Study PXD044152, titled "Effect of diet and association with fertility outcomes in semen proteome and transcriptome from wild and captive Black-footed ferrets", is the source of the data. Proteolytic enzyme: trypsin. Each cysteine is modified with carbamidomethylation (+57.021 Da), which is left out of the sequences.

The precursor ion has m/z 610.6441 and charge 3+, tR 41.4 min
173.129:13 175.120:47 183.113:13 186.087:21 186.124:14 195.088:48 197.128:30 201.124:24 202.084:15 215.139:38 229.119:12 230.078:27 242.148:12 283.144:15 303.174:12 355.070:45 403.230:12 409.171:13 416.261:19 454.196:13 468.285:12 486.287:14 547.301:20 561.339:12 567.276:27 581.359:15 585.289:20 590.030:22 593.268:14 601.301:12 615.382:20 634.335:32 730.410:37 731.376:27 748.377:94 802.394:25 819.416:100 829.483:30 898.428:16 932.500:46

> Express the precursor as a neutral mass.
Neutral mass = 3 × (m/z − 1.00728) = 1828.910 Da.

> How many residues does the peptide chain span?
Number of residues: 16.

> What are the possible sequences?
1. EIDNLGQQLANSMLQR (99%)

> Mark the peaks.
ion	m/z
y1	175.120
GQ internal	186.087
ID-CO internal	201.124
NS internal	202.084
a2	215.139
ID internal	229.119
DN internal	230.078
QL internal	242.148
y2	303.174
y3	416.261
b4-H2O	454.196
y4	547.301
b5-H2O	567.276
b5	585.289
y5	634.335
y6	748.377
y7-NH3	802.394
y7	819.416
b8	898.428
y8	932.500
Likely co-fragmented peptide: GHYTIGKEIVDLVLDR (3+), giving b2 195.088, y3 403.230, y5 615.382, y6 730.410, y7 829.483